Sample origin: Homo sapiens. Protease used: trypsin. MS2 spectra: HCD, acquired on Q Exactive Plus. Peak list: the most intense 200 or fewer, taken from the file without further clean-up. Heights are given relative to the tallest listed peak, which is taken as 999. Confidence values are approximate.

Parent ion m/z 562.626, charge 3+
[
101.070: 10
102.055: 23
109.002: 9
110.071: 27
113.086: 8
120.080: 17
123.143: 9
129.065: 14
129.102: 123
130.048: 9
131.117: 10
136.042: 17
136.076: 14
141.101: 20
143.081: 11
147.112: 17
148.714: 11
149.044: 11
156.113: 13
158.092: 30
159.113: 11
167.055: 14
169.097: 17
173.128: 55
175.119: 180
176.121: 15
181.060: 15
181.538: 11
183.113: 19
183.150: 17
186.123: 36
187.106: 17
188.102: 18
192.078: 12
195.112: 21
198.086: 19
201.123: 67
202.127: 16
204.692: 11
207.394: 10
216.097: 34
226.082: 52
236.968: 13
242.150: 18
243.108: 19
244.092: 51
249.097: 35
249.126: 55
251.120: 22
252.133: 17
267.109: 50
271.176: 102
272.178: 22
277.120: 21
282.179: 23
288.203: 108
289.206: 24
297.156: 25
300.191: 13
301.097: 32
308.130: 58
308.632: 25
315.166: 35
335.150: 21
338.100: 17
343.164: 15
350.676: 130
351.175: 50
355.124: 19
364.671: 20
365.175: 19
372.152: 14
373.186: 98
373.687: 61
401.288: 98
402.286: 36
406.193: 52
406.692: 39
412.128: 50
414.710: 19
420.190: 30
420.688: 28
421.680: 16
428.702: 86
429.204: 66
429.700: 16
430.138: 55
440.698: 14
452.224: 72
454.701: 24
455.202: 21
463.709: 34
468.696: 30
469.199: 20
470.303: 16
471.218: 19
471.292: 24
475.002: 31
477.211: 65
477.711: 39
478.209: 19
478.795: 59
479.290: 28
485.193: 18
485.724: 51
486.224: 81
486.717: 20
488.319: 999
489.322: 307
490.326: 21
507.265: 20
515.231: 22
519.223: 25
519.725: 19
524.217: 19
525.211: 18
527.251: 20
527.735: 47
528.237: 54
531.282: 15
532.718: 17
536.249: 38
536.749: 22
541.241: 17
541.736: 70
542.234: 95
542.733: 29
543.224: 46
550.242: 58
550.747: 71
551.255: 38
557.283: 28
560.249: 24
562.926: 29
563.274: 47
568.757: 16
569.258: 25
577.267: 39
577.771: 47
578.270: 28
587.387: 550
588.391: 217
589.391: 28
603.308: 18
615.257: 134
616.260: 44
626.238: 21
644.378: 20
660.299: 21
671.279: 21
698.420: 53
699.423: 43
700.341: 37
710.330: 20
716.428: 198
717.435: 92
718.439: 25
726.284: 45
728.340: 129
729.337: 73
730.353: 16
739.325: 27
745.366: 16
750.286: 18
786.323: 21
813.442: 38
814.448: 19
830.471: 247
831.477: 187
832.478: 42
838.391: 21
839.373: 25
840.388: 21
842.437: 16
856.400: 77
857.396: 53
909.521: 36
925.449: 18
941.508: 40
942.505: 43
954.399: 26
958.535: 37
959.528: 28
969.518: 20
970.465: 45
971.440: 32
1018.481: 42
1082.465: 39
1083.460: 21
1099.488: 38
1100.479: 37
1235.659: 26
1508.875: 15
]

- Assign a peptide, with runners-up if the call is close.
  GKEHM(+31.99)IQNEVSILR - very likely

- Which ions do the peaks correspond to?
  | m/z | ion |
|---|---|
| 101.070 | Imm-Q |
| 102.055 | Imm-E |
| 110.071 | Imm-H |
| 158.092 | y1-NH3 |
| 159.113 | internal-VS-CO |
| 169.097 | b2-NH3 |
| 173.128 | internal-SI-CO |
| 175.119 | y1 |
| 176.121 | y1 13C |
| 183.113 | internal-SI-H2O |
| 186.123 | b2 |
| 187.106 | internal-VS |
| 201.123 | internal-SI |
| 202.127 | internal-SI 13C |
| 216.097 | internal-NE-CO |
| 226.082 | internal-NE-H2O |
| 242.150 | internal-IQ |
| 243.108 | internal-QN |
| 244.092 | internal-NE |
| 249.097 | internal-EH-H2O |
| 249.126 | internal-M(+31.99)I-CO |
| 267.109 | internal-EH |
| 271.176 | y2-NH3 |
| 272.178 | y2-NH3 13C |
| 277.120 | internal-M(+31.99)I |
| 282.179 | internal-VSI-H2O |
| 288.203 | y2 |
| 289.206 | y2 13C |
| 297.156 | b3-H2O |
| 300.191 | internal-VSI |
| 301.097 | internal-HM(+31.99) |
| 308.130 | b5^2+ |
| 308.632 | b5^2+ 13C |
| 315.166 | b3 |
| 343.164 | internal-NEV |
| 364.671 | b6^2+ |
| 365.175 | b6^2+ 13C |
| 372.152 | internal-QNE |
| 401.288 | y3 |
| 412.128 | internal-EHM(+31.99)-H2O |
| 420.190 | b7-NH3^2+ |
| 420.688 | b7-NH3^2+ 13C |
| 428.702 | b7^2+ |
| 429.204 | b7^2+ 13C |
| 430.138 | internal-EHM(+31.99) |
| 452.224 | b4 |
| 470.303 | y4-H2O |
| 471.218 | internal-QNEV |
| 471.292 | y4-NH3 |
| 477.211 | b8-NH3^2+ |
| 477.711 | b8-NH3^2+ 13C |
| 478.209 | b8-NH3^2+ 13C2 |
| 485.724 | b8^2+ |
| 488.319 | y4 |
| 489.322 | y4 13C |
| 490.326 | y4 13C2 |
| 519.223 | internal-M(+31.99)IQN |
| 541.241 | b9-H2O^2+ |
| 541.736 | b9-NH3^2+ |
| 543.224 | internal-EHM(+31.99)I |
| 550.242 | b9^2+ |
| 550.747 | b9^2+ 13C |
| 587.387 | y5 |
| 588.391 | y5 13C |
| 589.391 | y5 13C2 |
| 615.257 | b5 |
| 616.260 | b5 13C |
| 698.420 | y6-H2O |
| 699.423 | y6-H2O 13C |
| 700.341 | a6 |
| 710.330 | b6-H2O |
| 716.428 | y6 |
| 717.435 | y6 13C |
| 718.439 | y6 13C2 |
| 728.340 | b6 |
| 813.442 | y7-NH3 |
| 814.448 | y7-NH3 13C |
| 830.471 | y7 |
| 831.477 | y7 13C |
| 832.478 | y7 13C2 |
| 838.391 | b7-H2O |
| 839.373 | b7-NH3 |
| 856.400 | b7 |
| 857.396 | b7 13C |
| 941.508 | y8-NH3 |
| 942.505 | y8-NH3 13C |
| 958.535 | y8 |
| 1082.465 | b9-NH3 |
| 1083.460 | b9-NH3 13C |
| 1099.488 | b9 |